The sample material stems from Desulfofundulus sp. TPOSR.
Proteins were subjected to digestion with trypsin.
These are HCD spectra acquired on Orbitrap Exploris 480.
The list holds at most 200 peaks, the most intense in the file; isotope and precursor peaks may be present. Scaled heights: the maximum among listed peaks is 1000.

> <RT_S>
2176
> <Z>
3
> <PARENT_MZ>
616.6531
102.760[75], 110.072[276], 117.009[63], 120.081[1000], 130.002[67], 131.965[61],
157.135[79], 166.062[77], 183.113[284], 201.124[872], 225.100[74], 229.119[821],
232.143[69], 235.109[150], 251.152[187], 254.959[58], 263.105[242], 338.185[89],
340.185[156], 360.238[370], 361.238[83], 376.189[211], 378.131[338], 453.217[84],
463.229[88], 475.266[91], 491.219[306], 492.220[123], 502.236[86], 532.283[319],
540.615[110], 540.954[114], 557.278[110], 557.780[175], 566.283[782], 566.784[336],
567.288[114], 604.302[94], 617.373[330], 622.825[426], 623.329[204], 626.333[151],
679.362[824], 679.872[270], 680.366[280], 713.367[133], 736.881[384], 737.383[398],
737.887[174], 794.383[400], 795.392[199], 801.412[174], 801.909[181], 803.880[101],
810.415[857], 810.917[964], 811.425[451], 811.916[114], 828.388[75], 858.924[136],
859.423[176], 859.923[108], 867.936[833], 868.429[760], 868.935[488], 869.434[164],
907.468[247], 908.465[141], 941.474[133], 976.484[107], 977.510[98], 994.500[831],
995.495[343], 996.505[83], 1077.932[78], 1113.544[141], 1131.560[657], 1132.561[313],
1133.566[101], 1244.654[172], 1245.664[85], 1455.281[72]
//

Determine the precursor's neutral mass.
Result 1846.937 Da; calc: (m/z − 1.00728) × 3.

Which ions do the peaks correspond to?
360.238 = y3 +GRK, 475.266 = y4 +D, 532.283 = y5 +G, 679.362 = y6 +F, 340.185 = y6^2+, 794.383 = y7 +D, 907.468 = y8 +I, 994.500 = y9 +S, 1131.560 = y10 +H, 566.283 = y10^2+, 1244.654 = y11 +I, 622.825 = y11^2+, 736.881 = y13^2+ +DI, 810.415 = y14^2+ +F, 540.615 = y14^3+, 867.936 = y15^2+ +D, 229.119 = b2 +LD, 376.189 = b3 +F, 491.219 = b4 +D, 604.302 = b5 +I, 941.474 = b8 +IHS, 976.484 = y9-H2O, 1113.544 = y10-H2O, 557.278 = y10-H2O^2+, 801.412 = y14-H2O^2+, 858.924 = y15-H2O^2+, 859.423 = y15-NH3^2+, 201.124 = a2, 225.100 = internal-HS, 235.109 = internal-DF-CO, 251.152 = internal-IH, 263.105 = internal-DF, 338.185 = internal-IHS, 378.131 = internal-DFD, 110.072 = Imm-H, 120.081 = Imm-F, 361.238 = y3 isotope, 492.220 = b4 isotope, 540.954 = y14^3+ isotope, 566.784 = y10^2+ isotope, 567.288 = y10^2+ 2nd isotope, 623.329 = y11^2+ isotope, 680.366 = y6 isotope, 737.383 = y13^2+ isotope, 737.887 = y13^2+ 2nd isotope, 795.392 = y7 isotope, 801.909 = y14-H2O^2+ isotope, 810.917 = y14^2+ isotope, 811.425 = y14^2+ 2nd isotope, 859.923 = y15-NH3^2+ isotope, 908.465 = y8 isotope, 995.495 = y9 isotope, 996.505 = y9 2nd isotope, 1132.561 = y10 isotope, 1133.566 = y10 2nd isotope, 1245.664 = y11 isotope

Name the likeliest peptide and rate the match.
LDFDIIHSIDFGDGRK
Match confidence: 0.99